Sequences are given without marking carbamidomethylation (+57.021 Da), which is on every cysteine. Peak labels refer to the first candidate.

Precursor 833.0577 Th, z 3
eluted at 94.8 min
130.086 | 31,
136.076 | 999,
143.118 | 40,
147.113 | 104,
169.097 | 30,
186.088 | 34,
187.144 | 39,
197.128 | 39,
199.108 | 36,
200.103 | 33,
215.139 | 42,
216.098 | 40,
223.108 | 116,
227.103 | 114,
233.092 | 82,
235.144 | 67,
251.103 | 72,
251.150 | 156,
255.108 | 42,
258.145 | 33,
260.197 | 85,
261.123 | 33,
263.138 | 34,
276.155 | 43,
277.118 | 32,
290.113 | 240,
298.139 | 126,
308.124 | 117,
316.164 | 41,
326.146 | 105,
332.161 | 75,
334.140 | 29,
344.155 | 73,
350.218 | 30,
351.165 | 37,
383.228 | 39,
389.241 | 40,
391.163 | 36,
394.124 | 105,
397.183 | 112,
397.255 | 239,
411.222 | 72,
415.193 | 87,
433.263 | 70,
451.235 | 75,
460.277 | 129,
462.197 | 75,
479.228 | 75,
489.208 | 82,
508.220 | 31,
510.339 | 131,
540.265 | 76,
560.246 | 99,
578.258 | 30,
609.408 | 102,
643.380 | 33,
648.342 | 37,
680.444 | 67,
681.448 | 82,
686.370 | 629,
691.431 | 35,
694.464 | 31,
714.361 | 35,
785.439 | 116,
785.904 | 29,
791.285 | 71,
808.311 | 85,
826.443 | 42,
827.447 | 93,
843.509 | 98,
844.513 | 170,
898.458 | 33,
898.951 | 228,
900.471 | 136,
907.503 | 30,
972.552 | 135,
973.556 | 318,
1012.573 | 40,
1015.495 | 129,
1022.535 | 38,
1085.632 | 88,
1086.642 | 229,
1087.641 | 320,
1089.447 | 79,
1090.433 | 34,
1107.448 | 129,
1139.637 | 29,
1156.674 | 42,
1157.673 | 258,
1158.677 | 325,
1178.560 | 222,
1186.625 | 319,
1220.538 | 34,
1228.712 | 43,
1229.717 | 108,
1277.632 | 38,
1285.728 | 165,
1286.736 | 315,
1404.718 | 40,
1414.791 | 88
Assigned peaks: 147.113 y(1) +K; 276.155 y(2) +E; 389.241 y(3) +L; 460.277 y(4) +A; 686.370 y(6) +PE; 785.439 y(7) +V; 900.471 y(8) +D; 1015.495 y(9) +D; 1178.560 y(10) +Y; 1277.632 y(11) +V; 808.311 b(7); 1107.448 b(10) +LEG; 1220.538 b(11) +I; 130.086 y(1)-NH3; 258.145 y(2)-H2O; 791.285 b(7)-NH3; 1089.447 b(10)-H2O; 1090.433 b(10)-NH3; 298.139 internal-PEA; 394.124 internal-YDD; 411.222 internal-PEAL; 540.265 internal-PEALE; 136.076 immonium Y
Rank 1: TGYENNELEGIVYDDVPEALEK - almost certain
Modifications: none
Precursor mass error: -1.2 ppm
Backbone bonds with an ion: 12 of 21
Organism: Cajanus cajan
Residues whose order the peaks leave open: T1-E7, L8-G10, P17-E18
Another precursor seems to contribute: YSGAGAAIEYAVLHLK, 2+, precursor 831.95. Ions: 251.103 b(2); 260.197 y(2); 308.124 b(3); 397.255 y(3); 510.339 y(4); 578.258 b(7); 609.408 y(5); 680.444 y(6); 843.509 y(7); 972.552 y(8); 1085.632 y(9); 1156.674 y(10)

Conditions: Biological source: Cajanus cajan. Sample conditions: material: leaf. Digested with trypsin. The mass spectrometer used for acquisition was Q Exactive HF.